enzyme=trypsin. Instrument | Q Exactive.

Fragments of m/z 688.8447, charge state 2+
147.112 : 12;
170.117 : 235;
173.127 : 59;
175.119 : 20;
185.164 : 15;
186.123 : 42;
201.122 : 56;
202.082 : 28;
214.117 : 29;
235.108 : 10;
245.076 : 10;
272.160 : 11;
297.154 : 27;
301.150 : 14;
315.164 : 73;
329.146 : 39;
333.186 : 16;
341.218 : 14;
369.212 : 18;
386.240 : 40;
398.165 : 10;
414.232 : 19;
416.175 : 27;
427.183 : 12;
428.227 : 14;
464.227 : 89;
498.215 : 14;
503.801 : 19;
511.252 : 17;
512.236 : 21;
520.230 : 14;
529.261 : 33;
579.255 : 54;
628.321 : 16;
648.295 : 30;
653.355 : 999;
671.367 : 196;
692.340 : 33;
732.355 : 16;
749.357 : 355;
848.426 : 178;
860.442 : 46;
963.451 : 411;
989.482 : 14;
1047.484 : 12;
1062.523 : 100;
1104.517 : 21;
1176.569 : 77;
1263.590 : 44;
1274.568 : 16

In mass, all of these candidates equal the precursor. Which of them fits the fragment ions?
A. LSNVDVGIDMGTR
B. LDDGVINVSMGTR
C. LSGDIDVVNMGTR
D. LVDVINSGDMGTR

A

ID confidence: firm, 99%
Peak assignments:
175.119  y1 +R
333.186  y3 +GT
464.227  y4 +M
579.255  y5 +D
692.340  y6 +I
749.357  y7 +G
848.426  y8 +V
963.451  y9 +D
1062.523  y10 +V
1176.569  y11 +N
1263.590  y12 +S
201.122  b2 +LS
315.164  b3 +N
414.232  b4 +V
529.261  b5 +D
628.321  b6 +V
297.154  b3-H2O
511.252  b5-H2O
512.236  b5-NH3
173.127  a2
386.240  a4
186.123  internal NV-CO
202.082  internal SN
214.117  internal NV
301.150  internal SNV
329.146  internal NVD
416.175  internal SNVD